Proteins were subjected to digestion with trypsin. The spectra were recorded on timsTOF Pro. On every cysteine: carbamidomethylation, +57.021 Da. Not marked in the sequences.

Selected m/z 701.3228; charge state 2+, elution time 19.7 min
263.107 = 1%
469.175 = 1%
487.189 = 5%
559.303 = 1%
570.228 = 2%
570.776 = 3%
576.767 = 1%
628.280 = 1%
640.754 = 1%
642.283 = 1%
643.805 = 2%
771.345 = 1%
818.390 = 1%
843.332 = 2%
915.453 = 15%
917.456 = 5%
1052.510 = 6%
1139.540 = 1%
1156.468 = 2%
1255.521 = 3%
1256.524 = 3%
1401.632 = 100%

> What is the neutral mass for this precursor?
1400.631 Da, the result of (m/z minus 1.00728) times 2.

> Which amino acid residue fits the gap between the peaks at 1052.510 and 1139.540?
The interval measures 87.030 and matches serine (S), residue mass 87.032.

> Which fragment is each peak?
y5 559.303
y7 818.390
y8 915.453
y9 1052.510
y10 1139.540
y11^2+ 643.805
b2 263.107
b4 487.189
b7 843.332
b10 1156.468
b11 1255.521
b11^2+ 628.280
b4-H2O 469.175
b10-NH3^2+ 570.228
precursor 1401.632
b11 isotope 1256.524

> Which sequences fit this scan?
DFSHPQMPSEVK
Posterior probability: 99%

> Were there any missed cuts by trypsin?
No missed sites.

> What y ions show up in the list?
y5, y7, y8, y9, y10 and y11.

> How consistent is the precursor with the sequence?
The mass error is -6.0 ppm, as the calculated m/z is 701.3270.

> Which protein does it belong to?
T-complex protein 1 subunit epsilon (PDIGIT_LOCUS5019, A0A9W4XNY2), residues 238 to 249.